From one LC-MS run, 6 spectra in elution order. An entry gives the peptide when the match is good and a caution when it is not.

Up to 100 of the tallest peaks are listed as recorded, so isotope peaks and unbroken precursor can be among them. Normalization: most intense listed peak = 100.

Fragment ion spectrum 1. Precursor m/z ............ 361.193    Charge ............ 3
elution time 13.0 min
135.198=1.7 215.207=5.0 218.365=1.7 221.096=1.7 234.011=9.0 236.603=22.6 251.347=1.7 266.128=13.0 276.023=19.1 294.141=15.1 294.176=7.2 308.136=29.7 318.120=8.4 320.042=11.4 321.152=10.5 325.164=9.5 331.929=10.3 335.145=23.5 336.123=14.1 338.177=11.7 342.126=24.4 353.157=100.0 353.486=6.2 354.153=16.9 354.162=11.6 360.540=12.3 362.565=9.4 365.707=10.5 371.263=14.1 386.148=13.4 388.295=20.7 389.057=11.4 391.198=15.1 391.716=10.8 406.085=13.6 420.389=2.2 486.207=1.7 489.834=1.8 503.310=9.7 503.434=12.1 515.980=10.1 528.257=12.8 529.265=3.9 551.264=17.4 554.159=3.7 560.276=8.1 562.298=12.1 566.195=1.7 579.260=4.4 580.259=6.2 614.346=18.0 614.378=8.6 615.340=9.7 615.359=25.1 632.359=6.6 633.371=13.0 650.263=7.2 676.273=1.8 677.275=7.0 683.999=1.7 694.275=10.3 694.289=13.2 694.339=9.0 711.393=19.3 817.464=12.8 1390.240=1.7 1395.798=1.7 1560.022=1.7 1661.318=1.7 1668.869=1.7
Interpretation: (cam)-HASPEDIKK
ID confidence: 55%
Alternatives: H(cam)ASPEDIKK, 15%; another sequence or form, 30%
Assigned peaks (first sequence): 266.128 b2 | 325.164 a3 | 335.145 b3-H2O | 353.157 b3 | 354.162 b3 13C | 371.263 y3-NH3 | 388.295 y3 | 503.310 y4 | 579.260 b5 | 614.346 y5-H2O | 615.340 y5-NH3 | 632.359 y5 | 676.273 b6-H2O | 694.275 b6 | 711.393 y6-H2O

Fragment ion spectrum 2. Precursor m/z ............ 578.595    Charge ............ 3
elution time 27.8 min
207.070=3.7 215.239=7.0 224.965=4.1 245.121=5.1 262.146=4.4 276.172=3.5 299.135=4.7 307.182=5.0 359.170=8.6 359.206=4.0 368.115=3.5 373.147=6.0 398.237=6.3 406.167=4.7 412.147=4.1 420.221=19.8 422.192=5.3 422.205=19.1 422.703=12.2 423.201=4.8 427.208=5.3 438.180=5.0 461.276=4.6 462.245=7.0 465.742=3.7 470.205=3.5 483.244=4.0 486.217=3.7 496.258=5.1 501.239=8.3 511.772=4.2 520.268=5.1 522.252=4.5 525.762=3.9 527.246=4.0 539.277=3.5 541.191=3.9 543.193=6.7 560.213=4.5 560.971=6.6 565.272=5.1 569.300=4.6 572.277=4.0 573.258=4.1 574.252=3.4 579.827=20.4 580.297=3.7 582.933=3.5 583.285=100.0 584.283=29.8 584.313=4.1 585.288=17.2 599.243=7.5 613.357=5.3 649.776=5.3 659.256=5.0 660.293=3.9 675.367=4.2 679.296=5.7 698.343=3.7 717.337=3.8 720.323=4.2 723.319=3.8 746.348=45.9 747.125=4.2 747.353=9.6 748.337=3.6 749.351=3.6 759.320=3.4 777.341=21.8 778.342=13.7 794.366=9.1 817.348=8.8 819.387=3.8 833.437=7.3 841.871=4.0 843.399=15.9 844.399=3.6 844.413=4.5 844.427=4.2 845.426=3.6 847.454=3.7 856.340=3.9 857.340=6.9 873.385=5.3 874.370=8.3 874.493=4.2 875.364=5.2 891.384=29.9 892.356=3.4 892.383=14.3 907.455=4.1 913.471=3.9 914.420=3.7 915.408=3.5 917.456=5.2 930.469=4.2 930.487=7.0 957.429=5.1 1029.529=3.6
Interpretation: (cam)-KFEEEGNPYYSSAR
ID confidence: 30%
Alternatives: KFEE(cam)EGNPYYSSAR, 20%; KFE(cam)EEGNPYYSSAR, 20%; another sequence or form, 30%
Assigned peaks (first sequence): 420.221 y4 | 422.205 y7²⁺ | 422.703 y7²⁺ 13C | 423.201 y7²⁺ 13C2 | 486.217 b8-NH3²⁺ | 565.272 y5-H2O | 574.252 b4-NH3 | 583.285 y5 | 584.283 y5 13C | 585.288 y5 13C2 | 720.323 b5 | 746.348 y6 | 747.353 y6 13C | 749.351 a6 | 777.341 b6 | 778.342 b6 13C | 843.399 y7 | 844.399 y7 13C | 873.385 b7-H2O | 874.370 b7-NH3 | 891.384 b7 | 892.383 b7 13C

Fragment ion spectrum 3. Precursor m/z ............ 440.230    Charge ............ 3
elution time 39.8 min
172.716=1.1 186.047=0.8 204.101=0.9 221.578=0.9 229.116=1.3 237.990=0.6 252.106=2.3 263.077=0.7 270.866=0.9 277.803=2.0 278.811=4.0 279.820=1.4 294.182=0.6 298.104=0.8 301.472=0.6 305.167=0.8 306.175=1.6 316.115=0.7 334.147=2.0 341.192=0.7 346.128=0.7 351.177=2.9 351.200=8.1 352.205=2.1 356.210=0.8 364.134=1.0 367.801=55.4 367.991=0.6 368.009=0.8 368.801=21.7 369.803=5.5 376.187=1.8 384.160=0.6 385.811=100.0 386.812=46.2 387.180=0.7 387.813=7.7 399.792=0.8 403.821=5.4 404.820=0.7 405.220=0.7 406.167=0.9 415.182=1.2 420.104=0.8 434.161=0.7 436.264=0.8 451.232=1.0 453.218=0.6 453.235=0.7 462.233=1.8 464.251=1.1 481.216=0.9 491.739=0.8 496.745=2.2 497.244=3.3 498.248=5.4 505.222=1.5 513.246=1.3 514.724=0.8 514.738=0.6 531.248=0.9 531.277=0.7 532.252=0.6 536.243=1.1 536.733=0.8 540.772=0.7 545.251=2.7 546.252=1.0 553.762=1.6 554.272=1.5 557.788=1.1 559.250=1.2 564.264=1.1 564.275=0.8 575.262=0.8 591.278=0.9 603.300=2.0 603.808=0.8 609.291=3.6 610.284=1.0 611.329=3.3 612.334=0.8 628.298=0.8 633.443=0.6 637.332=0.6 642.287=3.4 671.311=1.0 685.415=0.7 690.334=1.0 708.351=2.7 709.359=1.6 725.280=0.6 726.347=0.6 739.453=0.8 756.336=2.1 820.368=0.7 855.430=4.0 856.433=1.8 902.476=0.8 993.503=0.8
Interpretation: LVNHFVEE(cam)FK
ID confidence: 15%
Alternatives: LVNHFVEEFK(cam), 15%; another sequence or form, 70%
Assigned peaks (first sequence): 294.182 y2 | 462.233 y3-H2O | 496.745 y7²⁺ | 513.246 b8²⁺ | 545.251 y8-NH3²⁺ | 553.762 y8²⁺ | 591.278 y4-H2O | 603.300 y9²⁺ | 609.291 y4 | 611.329 b5 | 612.334 b5 13C | 690.334 y5-H2O | 708.351 y5 | 709.359 y5 13C | 855.430 y6 | 856.433 y6 13C

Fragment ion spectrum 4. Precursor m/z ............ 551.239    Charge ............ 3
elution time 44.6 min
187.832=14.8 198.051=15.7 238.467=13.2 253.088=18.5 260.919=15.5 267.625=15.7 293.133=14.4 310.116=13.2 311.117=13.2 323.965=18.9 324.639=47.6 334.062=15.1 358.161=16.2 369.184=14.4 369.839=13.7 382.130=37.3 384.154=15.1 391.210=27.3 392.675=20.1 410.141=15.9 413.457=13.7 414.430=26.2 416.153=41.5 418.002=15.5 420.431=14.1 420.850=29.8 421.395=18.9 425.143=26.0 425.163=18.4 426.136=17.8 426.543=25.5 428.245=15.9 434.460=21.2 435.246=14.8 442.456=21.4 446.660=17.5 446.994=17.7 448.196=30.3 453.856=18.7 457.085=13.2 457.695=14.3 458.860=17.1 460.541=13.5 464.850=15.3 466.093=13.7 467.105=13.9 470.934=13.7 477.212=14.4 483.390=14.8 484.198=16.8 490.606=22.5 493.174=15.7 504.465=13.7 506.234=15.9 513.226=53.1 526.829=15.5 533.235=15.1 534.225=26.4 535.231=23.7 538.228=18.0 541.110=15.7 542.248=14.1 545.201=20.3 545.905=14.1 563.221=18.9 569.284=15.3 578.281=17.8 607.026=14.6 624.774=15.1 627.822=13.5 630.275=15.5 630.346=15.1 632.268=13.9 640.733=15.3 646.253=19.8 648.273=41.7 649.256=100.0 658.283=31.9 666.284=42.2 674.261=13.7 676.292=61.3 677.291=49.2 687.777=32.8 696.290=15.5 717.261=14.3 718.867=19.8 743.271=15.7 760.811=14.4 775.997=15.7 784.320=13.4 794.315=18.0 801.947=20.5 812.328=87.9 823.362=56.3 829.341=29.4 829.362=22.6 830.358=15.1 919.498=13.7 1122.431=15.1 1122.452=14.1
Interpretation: (cam)-QLHDDYFYHDEL
ID confidence: 40%
Alternatives: QLH(cam)DDYFYHDEL, 20%; QLHDD(cam)YFYHDEL, 5%; QLHD(cam)DYFYHDEL, 5%; another sequence or form, 30%
Assigned peaks (first sequence): 324.639 b5-H2O²⁺ | 358.161 y3-H2O | 416.153 YHD internal | 448.196 FYH internal | 513.226 y4 | 534.225 b4-NH3 | 545.201 YHDE internal | 563.221 FYHD internal | 648.273 b5-H2O | 649.256 b5-NH3 | 658.283 y5-H2O | 666.284 b5 | 676.292 y5 | 677.291 y5 13C | 687.777 b10-NH3²⁺ | 696.290 b10²⁺ | 760.811 b11²⁺ | 812.328 b6-NH3 | 823.362 y6 | 829.341 b6 | 1122.452 b8-NH3

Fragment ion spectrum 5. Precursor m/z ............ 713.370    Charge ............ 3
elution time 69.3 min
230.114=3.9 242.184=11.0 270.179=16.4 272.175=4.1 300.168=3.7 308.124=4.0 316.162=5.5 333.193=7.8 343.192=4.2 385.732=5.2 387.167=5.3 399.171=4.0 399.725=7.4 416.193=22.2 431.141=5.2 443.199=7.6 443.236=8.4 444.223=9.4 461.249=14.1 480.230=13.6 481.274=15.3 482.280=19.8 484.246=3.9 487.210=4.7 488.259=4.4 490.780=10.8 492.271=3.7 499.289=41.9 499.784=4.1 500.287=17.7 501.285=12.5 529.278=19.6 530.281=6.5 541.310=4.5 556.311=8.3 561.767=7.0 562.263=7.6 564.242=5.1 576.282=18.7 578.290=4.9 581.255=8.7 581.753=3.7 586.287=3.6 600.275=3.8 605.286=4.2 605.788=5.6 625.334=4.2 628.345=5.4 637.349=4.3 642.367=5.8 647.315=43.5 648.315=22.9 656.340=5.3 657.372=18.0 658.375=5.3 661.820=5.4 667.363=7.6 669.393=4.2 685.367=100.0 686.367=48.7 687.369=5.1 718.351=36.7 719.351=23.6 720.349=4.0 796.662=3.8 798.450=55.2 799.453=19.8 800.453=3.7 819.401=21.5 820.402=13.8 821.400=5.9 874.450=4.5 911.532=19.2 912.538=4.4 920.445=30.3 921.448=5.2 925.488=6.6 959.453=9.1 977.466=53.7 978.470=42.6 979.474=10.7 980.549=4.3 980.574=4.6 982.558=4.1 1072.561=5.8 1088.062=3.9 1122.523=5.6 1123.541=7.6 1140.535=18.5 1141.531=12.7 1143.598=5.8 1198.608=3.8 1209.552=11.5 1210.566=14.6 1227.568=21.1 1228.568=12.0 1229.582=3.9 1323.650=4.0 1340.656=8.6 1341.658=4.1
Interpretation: unassigned

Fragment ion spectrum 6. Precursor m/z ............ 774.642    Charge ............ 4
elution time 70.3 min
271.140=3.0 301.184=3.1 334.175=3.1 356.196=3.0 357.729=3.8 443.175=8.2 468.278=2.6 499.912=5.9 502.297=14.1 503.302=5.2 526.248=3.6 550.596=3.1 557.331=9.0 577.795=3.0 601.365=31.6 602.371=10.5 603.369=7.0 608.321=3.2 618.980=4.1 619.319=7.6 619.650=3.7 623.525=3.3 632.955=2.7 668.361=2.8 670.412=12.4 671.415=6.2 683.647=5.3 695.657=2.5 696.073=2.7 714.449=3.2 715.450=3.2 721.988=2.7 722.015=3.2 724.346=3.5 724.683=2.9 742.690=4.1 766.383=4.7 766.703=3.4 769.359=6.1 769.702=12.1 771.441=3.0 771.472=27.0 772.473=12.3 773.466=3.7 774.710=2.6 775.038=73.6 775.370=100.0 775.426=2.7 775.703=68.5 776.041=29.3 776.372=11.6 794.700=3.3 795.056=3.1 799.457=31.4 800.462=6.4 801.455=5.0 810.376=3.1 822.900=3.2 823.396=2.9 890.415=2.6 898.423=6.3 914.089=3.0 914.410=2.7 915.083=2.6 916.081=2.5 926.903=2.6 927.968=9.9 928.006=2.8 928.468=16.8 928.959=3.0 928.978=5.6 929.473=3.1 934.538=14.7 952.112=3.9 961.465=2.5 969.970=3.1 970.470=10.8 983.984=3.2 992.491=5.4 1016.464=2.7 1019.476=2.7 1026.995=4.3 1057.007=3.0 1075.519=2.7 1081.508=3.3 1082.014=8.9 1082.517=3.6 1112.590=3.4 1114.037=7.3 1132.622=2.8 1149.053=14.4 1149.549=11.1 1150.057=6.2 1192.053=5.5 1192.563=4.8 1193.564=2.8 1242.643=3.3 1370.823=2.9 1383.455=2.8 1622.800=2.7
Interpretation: KLDVTIEPSEEPLFPADELYGIVGANLK plus a calcium ion in place of two protons (+37.947 Da), site not determined
ID confidence: 40%
Alternatives: another sequence or form, 60%
Assigned peaks: 301.184 y6²⁺ | 334.175 LYG internal | 357.729 y7²⁺ | 443.175 EPSE internal | 502.297 y5 | 503.302 y5 13C | 557.331 b5 | 601.365 y6 | 602.371 y6 13C | 603.369 y6 13C2 | 670.412 b6 | 671.415 b6 13C | 714.449 y7 | 771.472 y8 | 772.473 y8 13C | 799.457 b7 | 800.462 b7 13C | 822.900 y15²⁺ | 823.396 y15²⁺ 13C | 927.968 y17²⁺ | 928.468 y17²⁺ 13C | 928.978 y17²⁺ 13C2 | 929.473 y17²⁺ 13C3 | 934.538 y9 | 983.984 y18-NH3²⁺ | 992.491 y18²⁺ | 1057.007 y19²⁺ | 1081.508 b19²⁺ | 1112.590 b10 | 1149.053 y21²⁺ | 1149.549 y21²⁺ 13C | 1150.057 y21²⁺ 13C2

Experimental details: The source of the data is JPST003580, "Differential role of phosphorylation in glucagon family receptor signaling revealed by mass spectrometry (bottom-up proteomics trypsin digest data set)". Source organism: Homo sapiens. The study asks which C-terminal tail residues of glucagon-family class B1 GPCRs (GCGR, GIPR, GLP-1R) become phosphorylated after agonist stimulation. In this bottom-up dataset, HEK293-derived cells transiently expressing FLAG-tagged GCGR or GIPR were stimulated for 10 min with 1 µM native peptide agonist or DMSO vehicle. In a further GCGR experiment, cells were treated with a biotinylated agonist or antagonist and the receptor was enriched on streptavidin. Receptors were immunoprecipitated or enriched and digested with trypsin for phosphopeptide quantification. Conditions of this sample: strain: FreeStyle 293-F; material: cells; treatment: vehicle (DMSO); time: 10 min. Cleaved with trypsin.